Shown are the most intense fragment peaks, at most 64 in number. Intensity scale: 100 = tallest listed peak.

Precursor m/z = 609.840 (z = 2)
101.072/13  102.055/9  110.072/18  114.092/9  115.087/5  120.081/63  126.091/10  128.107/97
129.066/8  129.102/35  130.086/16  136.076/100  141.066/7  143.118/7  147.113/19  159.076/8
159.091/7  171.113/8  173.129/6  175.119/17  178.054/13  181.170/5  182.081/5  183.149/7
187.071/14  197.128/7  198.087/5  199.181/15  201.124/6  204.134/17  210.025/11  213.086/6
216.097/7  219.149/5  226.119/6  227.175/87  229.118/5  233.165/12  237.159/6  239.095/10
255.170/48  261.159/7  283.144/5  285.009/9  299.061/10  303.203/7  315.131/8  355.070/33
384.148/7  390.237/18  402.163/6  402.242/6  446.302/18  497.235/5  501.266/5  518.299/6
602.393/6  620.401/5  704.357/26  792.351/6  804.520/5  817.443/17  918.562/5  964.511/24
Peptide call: (+42.01)-LVFLGEQSVGK - very high
PTMs: acetylation on the N-terminus
Theoretical neutral mass: 1217.6656 Da
Intensity explained: 60%
Measured neutral mass: 1217.665 Da
Explained peaks: 147.113 y1 | 204.134 y2 | 303.203 y3 | 390.237 y4 | 518.299 y5 | 704.357 y7 | 817.443 y8 | 964.511 y9 | 255.170 b2 | 402.242 b3 | 129.102 y1-H2O | 130.086 y1-NH3 | 501.266 y5-NH3 | 237.159 b2-H2O | 128.107 a1 | 227.175 a2 | 143.118 int. LG-CO | 159.076 int. GE-CO | 171.113 int. LG | 187.071 int. GE | 198.087 int. QS-H2O | 216.097 int. QS | 233.165 int. FL-CO | 261.159 int. FL | 315.131 int. GEQ | 402.163 int. GEQS | 101.072 imm. Q | 102.055 imm. E | 120.081 imm. F

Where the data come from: Taxonomy: Homo sapiens. Conditions of this sample: material: ejaculated spermatozoa. Digestion protease: trypsin. The experiment used HCD for fragmentation.